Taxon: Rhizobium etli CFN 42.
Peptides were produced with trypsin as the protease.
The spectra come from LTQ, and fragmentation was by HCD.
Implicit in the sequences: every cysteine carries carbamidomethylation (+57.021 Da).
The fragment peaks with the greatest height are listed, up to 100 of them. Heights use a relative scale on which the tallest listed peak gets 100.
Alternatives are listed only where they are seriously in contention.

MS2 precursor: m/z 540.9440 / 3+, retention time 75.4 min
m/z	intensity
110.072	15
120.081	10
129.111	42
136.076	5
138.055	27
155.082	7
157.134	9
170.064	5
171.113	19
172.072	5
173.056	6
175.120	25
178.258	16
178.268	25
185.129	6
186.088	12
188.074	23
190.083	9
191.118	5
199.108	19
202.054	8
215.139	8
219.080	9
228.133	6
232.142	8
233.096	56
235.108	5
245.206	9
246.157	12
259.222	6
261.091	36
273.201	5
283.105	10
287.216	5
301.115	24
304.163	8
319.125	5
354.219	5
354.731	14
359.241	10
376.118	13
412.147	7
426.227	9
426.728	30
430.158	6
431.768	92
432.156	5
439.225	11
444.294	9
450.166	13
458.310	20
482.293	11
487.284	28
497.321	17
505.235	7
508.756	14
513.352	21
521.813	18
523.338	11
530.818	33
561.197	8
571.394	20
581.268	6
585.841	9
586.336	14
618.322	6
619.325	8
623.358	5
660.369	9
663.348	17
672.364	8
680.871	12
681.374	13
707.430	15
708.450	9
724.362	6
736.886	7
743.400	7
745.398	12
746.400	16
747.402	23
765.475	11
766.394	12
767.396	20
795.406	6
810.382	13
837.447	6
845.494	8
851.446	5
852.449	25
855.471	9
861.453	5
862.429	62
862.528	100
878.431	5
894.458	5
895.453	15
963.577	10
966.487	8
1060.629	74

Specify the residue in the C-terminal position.
Arginine (R).

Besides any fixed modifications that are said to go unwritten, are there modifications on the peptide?
No, none.

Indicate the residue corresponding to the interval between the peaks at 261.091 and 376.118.
The gap comes to 115.027. The residue that fits is aspartate (D), residue mass 115.027.

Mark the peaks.
110.072 -> imm(H), 155.082 -> internal PG, 157.134 -> internal IA-CO, 171.113 -> internal PT-CO, 173.056 -> internal DG, 175.120 -> y1, 185.129 -> internal IA, 186.088 -> internal GQ, 199.108 -> internal PT, 233.096 -> a2, 246.157 -> y2, 261.091 -> b2, 301.115 -> internal DGQ, 354.731 -> y6 2+, 359.241 -> y3, 376.118 -> b3, 430.158 -> internal EDGQ, 431.768 -> y8 2+, 458.310 -> y4, 482.293 -> y9 2+, 521.813 -> y10-H2O 2+, 530.818 -> y10 2+, 561.197 -> b5, 571.394 -> y5, 585.841 -> y11-H2O 2+, 586.336 -> y11-NH3 2+, 623.358 -> y12 2+, 672.364 -> y13-NH3 2+, 680.871 -> y13 2+, 681.374 -> y13 2+ isotope, 708.450 -> y6, 736.886 -> y14-NH3 2+, 745.398 -> y14 2+, 765.475 -> y7, 845.494 -> y8-NH3, 862.528 -> y8, 963.577 -> y9, 1060.629 -> y10

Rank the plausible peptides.
MEDGQPTPGHLVIAR (almost certain)